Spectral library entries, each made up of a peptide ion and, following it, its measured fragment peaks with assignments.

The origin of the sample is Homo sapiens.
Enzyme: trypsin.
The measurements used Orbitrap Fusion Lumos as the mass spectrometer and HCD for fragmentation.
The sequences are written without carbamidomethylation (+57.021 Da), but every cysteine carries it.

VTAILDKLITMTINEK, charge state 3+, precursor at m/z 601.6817
114.393 (int. 9)
114.449 (int. 8)
114.492 (int. 8)
120.081 (int. 18)
121.897 (int. 10)
128.107 (int. 20)
129.102 (int. 25) y1-H2O
130.086 (int. 8) y1-NH3
130.158 (int. 10)
130.188 (int. 9)
130.201 (int. 11)
136.075 (int. 15)
139.289 (int. 11)
139.408 (int. 9)
147.112 (int. 16) y1
149.363 (int. 8)
149.538 (int. 10)
157.133 (int. 20) int AI-CO
159.091 (int. 12)
160.680 (int. 11)
160.847 (int. 9)
169.133 (int. 15)
173.092 (int. 10) int TA
173.128 (int. 57) a2
173.285 (int. 9)
173.428 (int. 8)
175.119 (int. 9)
178.283 (int. 92)
183.112 (int. 26) b2-H2O
185.128 (int. 20) int AI
197.128 (int. 19)
199.180 (int. 10)
201.123 (int. 46) b2
203.412 (int. 8)
221.363 (int. 8)
226.119 (int. 9)
229.117 (int. 12) int LD
242.062 (int. 11)
242.147 (int. 9)
242.223 (int. 9)
244.129 (int. 18) int DK
254.150 (int. 42) b3-H2O
261.158 (int. 14)
263.332 (int. 8)
272.160 (int. 15) b3
276.154 (int. 8) y2
292.717 (int. 9)
292.895 (int. 8)
293.110 (int. 8)
324.611 (int. 10)
324.697 (int. 9)
339.204 (int. 12)
342.203 (int. 13) int ILD
357.213 (int. 14) int LDK
357.249 (int. 9) a4
361.604 (int. 8)
368.193 (int. 12) y6++
385.245 (int. 12) b4
390.198 (int. 25) y3
422.205 (int. 8)
426.525 (int. 8)
443.270 (int. 11)
457.979 (int. 10)
486.269 (int. 10)
494.295 (int. 11)
497.235 (int. 13)
503.282 (int. 20) y4
509.647 (int. 8)
529.309 (int. 51)
529.781 (int. 9)
564.829 (int. 8)
583.378 (int. 13)
588.335 (int. 10)
592.839 (int. 14)
593.330 (int. 22)
596.348 (int. 17)
604.331 (int. 36) y5
644.840 (int. 11) y11-NH3++
653.859 (int. 11)
654.418 (int. 9)
700.898 (int. 10) y12-H2O++
706.448 (int. 10)
709.900 (int. 32) y12++
735.371 (int. 37) y6
741.454 (int. 12) b7
766.444 (int. 25) y13++
788.470 (int. 11)
801.961 (int. 83) y14++
836.420 (int. 100) y7
852.486 (int. 55) y15++
854.536 (int. 31) b8
918.496 (int. 19)
932.485 (int. 15) y8-NH3
949.504 (int. 65) y8
1006.560 (int. 14)
1062.588 (int. 41) y9
1089.591 (int. 14)
1143.672 (int. 10)
1305.707 (int. 12) y11
1735.222 (int. 9)
ID confidence: 99%

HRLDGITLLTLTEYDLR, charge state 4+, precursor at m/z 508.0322
110.071 (int. 4) Imm-H
120.080 (int. 4)
136.075 (int. 14) Imm-Y
171.112 (int. 25) int GI
175.119 (int. 20) y1
178.284 (int. 21)
187.144 (int. 19) int IT-CO
197.128 (int. 13) int IT-H2O
199.107 (int. 23)
199.180 (int. 16) int LL-CO
203.102 (int. 10) int TE-CO
213.087 (int. 4) int TE-H2O
215.139 (int. 16) int IT
217.083 (int. 6)
227.175 (int. 5) int LL
231.097 (int. 11) int TE
238.118 (int. 5)
245.078 (int. 26)
247.107 (int. 5)
256.129 (int. 7)
261.642 (int. 7) b4++
271.176 (int. 5) y2-NH3
288.203 (int. 97) y2
298.175 (int. 8)
309.076 (int. 46)
310.212 (int. 6) int ITL-H2O
328.223 (int. 4) int ITL
332.697 (int. 10)
346.695 (int. 8) b6++
352.118 (int. 11)
358.885 (int. 5)
374.222 (int. 6) b10+++
375.203 (int. 11)
380.113 (int. 24)
385.255 (int. 11)
388.214 (int. 34) b7-H2O++
395.193 (int. 4)
395.223 (int. 41)
396.579 (int. 12)
397.139 (int. 18)
397.219 (int. 52) b7++
403.198 (int. 8)
403.229 (int. 21) y3
411.258 (int. 4)
433.589 (int. 4)
439.763 (int. 11)
444.173 (int. 24)
444.755 (int. 47) b8-H2O++
445.597 (int. 7) b12+++
446.232 (int. 4) y7-H2O++
453.761 (int. 80) b8++
496.304 (int. 9)
498.338 (int. 15)
498.807 (int. 6)
499.275 (int. 7)
501.798 (int. 4)
503.529 (int. 8) precursor-H2O++++
503.780 (int. 7) precursor-NH3++++
510.303 (int. 35) b9++
516.280 (int. 5)
517.284 (int. 7)
522.278 (int. 5) b4
538.814 (int. 10)
551.821 (int. 68) b10-H2O++
560.826 (int. 33) b10++
566.292 (int. 62) y4
579.299 (int. 7) b5
594.866 (int. 5)
608.362 (int. 6) b11-H2O++
608.864 (int. 6) b11-H2O++ 13C
611.422 (int. 12)
612.426 (int. 23)
621.348 (int. 8)
658.885 (int. 4) b12-H2O++
659.386 (int. 5) b12-NH3++
677.322 (int. 7) y5-H2O
692.384 (int. 22) b6
695.334 (int. 67) y5
752.355 (int. 4)
759.492 (int. 11)
775.420 (int. 24) b7-H2O
778.371 (int. 6) y6-H2O
789.439 (int. 33)
793.430 (int. 29) b7
796.382 (int. 100) y6
815.511 (int. 18)
816.515 (int. 69)
862.488 (int. 4)
878.519 (int. 4) a8
891.455 (int. 6) y7-H2O
899.554 (int. 4)
906.513 (int. 38) b8
909.466 (int. 18) y7
916.557 (int. 5)
917.562 (int. 56)
927.547 (int. 12)
992.499 (int. 8) y8-H2O
1010.514 (int. 8) y8
1019.595 (int. 10) b9
1102.635 (int. 9) b10-H2O
ID confidence: 99%